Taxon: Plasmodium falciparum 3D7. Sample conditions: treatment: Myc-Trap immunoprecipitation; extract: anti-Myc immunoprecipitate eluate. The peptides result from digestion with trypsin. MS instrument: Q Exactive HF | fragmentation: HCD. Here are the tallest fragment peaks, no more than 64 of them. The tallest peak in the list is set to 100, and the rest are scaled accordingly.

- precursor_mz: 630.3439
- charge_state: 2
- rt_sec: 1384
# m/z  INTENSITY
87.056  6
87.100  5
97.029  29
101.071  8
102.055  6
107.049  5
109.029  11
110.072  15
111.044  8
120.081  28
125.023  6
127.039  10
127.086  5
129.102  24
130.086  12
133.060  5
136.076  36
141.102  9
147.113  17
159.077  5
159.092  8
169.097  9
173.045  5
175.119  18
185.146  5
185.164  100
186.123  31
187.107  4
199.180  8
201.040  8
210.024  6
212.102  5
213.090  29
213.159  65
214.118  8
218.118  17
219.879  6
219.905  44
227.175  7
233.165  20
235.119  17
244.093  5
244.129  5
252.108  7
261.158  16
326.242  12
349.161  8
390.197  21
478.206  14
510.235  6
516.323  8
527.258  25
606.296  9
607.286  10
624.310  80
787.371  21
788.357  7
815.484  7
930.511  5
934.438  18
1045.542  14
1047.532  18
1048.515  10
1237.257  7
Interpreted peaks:
| m/z | ion |
|---|---|
| 147.113 | y1 +K |
| 390.197 | y3 +NE |
| 527.258 | y4 +H |
| 624.310 | y5 +P |
| 787.371 | y6 +Y |
| 934.438 | y7 +F |
| 1047.532 | y8 +L |
| 213.159 | b2 +VI |
| 326.242 | b3 +L |
| 129.102 | y1-H2O |
| 130.086 | y1-NH3 |
| 510.235 | y4-NH3 |
| 606.296 | y5-H2O |
| 607.286 | y5-NH3 |
| 185.164 | a2 |
| 199.180 | internal-IL-CO |
| 227.175 | internal-IL |
| 233.165 | internal-LF-CO |
| 235.119 | internal-PH |
| 244.093 | internal-NE |
| 252.108 | internal-HN |
| 261.158 | internal-LF |
| 349.161 | internal-PHN |
| 478.206 | internal-PHNE |
| 87.056 | imm(N) |
| 102.055 | imm(E) |
| 110.072 | imm(H) |
| 120.081 | imm(F) |
| 136.076 | imm(Y) |
Ranked matches:
1. VILFYPHNEK (98%)
PTMs: none
Backbone bonds with an ion: 7 of 9
Taxon: Plasmodium falciparum
Observed mass: 1258.673 Da
Stretches of unproven order: V1-I2, N8-E9